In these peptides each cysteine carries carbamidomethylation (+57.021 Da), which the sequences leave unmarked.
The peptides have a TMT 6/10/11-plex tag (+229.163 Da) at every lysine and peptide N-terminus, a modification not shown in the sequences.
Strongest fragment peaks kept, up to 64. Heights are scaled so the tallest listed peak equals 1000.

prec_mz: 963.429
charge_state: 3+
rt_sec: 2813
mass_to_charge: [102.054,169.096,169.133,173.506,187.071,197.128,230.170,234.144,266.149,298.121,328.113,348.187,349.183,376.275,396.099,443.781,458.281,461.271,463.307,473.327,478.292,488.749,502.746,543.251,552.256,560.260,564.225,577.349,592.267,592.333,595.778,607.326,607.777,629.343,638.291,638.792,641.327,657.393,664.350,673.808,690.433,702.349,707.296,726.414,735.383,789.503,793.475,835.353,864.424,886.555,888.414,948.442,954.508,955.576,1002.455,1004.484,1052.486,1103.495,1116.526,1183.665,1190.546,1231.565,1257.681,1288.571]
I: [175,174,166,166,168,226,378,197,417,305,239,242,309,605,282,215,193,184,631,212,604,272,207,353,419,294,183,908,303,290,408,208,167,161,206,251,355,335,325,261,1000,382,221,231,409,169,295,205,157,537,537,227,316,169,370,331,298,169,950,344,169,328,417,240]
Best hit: GTEFAES(+79.97)ADAALQGDPALQDAGDSSR
Reliability: 0.99
PTMs: phosphorylation on S7; Formula: C113[13C]4H184N32[15N]O50P; Calculated monoisotopic mass: 2887.2712 Da; Intensity explained: 26%; Cleavages seen: 11 of 25; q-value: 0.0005; Protein's organism: Homo sapiens
Peak assignments:
102.054: imm. E
230.170: tag ion
349.183: y3
592.267: y6
607.777: y12-17^2
664.350: b4
707.296: y7
735.383: b5
835.353: y8
864.424: b6
948.442: y9
1002.455: y10-17
1004.484: b8-98
1116.526: y11
1190.546: b10-98
1231.565: y12
1288.571: y13

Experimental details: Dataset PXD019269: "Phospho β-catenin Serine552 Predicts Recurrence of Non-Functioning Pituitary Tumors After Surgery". Species: Homo sapiens. Phosphoproteomic comparison of non-functioning pituitary neuroendocrine tumours grouped as non-invasive/non-recurrent, invasive and recurrent, aiming to find phosphorylation markers of recurrence after surgery. Tumour lysates were pooled per subgroup, TMT 4-plex labelled, combined, fractionated into 12 fractions and each fraction run in duplicate. The sample: material: pituitary tumour tissue; clinical group: non-functioning pituitary tumour; extract: TiO2 phosphopeptide enrichment; tmt channels: non-invasive/non-recurrent (126), invasive (127, 129), recurrent (130); fraction: bRPLC fraction 12. Cleaved with trypsin. How were the spectra acquired? On LTQ Orbitrap, using HCD.